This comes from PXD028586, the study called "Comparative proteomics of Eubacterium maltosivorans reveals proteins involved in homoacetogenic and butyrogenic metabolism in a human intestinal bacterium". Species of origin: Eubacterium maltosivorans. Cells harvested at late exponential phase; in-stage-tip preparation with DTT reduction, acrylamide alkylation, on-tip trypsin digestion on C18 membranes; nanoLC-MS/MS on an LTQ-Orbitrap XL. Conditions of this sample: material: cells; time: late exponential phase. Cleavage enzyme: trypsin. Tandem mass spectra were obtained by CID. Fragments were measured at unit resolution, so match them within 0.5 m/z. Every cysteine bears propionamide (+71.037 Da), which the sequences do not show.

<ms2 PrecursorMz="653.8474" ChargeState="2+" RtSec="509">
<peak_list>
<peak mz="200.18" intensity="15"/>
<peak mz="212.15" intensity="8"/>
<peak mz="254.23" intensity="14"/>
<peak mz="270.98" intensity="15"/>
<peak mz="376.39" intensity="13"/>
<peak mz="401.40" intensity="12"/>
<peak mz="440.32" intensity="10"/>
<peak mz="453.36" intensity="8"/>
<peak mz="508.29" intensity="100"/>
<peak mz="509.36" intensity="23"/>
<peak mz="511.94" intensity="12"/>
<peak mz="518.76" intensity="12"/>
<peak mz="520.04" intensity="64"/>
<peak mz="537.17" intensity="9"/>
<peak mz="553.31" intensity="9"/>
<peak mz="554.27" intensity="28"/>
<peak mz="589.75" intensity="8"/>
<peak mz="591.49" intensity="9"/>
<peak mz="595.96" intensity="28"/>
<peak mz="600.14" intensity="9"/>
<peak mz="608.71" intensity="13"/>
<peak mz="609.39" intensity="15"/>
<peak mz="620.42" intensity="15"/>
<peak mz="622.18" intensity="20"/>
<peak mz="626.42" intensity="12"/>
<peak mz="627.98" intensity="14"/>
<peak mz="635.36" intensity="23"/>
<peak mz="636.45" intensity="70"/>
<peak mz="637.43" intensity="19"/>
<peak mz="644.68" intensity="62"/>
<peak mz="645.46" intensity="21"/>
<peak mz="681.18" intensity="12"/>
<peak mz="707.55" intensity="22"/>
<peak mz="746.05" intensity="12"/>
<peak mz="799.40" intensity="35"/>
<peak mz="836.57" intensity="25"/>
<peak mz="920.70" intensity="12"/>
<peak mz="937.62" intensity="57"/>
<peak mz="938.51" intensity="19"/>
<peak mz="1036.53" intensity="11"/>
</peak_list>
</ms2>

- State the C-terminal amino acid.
  R, that is, arginine.

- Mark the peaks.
  y4 = 508.29, y5 = 636.45, y6 = 707.55, y7 = 836.57, y8 = 937.62, y9 = 1036.53, y9^2 = 518.76, b2 = 200.18, b3 = 270.98, b8 = 799.40, b3-NH3 = 254.23, b5-H2O = 453.36, parent-H2O^2 = 644.68, y4+i = 509.36, y5+i = 637.43, y8+i = 938.51

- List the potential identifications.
  AQAVTEAQPVHR
Confidence: very strong, 99%